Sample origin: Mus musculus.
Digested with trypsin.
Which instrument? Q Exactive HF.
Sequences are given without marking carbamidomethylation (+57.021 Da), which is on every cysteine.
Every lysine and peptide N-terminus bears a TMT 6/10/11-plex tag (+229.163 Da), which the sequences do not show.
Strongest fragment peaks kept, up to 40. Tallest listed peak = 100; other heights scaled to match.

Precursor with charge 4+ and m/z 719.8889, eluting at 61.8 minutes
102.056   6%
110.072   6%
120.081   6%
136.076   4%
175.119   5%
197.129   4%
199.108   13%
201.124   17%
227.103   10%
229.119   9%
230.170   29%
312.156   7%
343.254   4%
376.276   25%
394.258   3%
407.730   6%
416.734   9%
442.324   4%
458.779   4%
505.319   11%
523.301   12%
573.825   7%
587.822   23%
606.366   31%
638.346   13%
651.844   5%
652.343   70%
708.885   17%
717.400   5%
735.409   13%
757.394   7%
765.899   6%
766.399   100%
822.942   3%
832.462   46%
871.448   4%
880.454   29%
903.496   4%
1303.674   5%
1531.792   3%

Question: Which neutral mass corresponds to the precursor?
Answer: That works out to 2875.526 Da: (m/z − 1.00728) × 4.

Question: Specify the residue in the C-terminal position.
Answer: Lysine (K)

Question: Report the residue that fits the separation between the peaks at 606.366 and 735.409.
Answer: They sit 129.043 apart, and that matches glutamate (E) (residue mass 129.043).

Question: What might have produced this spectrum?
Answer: KAEEEEEIDIDLTAPETEK - 99%

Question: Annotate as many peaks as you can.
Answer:
  766.40 b9++
  652.34 b7++
  832.46 y5+
  606.37 y3+
  880.45 b11++
  230.17 tag ion
  376.28 y1+
  587.82 b6++
  708.89 b8++
  201.12 internal ID-CO
  735.41 y4+
  199.11 internal PE-CO
  523.30 b5++
  505.32 y2+
  227.10 internal PE
  229.12 internal ID
  416.73 y5++
  757.39 b9-H2O++
  102.06 imm(E)
  407.73 y5-H2O++
  1303.67 b7+
  717.40 y4-H2O+
  458.78 b4++
  903.50 y6+
  871.45 b11-H2O++
  394.26 b3++
  1531.79 b9+
  822.94 b10++

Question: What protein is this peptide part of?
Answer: Purkinje cell protein 4-like protein 1 (Pcp4l1, Q6W8Q3), residues 29 to 47.

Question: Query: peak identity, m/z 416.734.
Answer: m/z 416.734 is y5++: the last 5 residues (PETEK), charge 2+.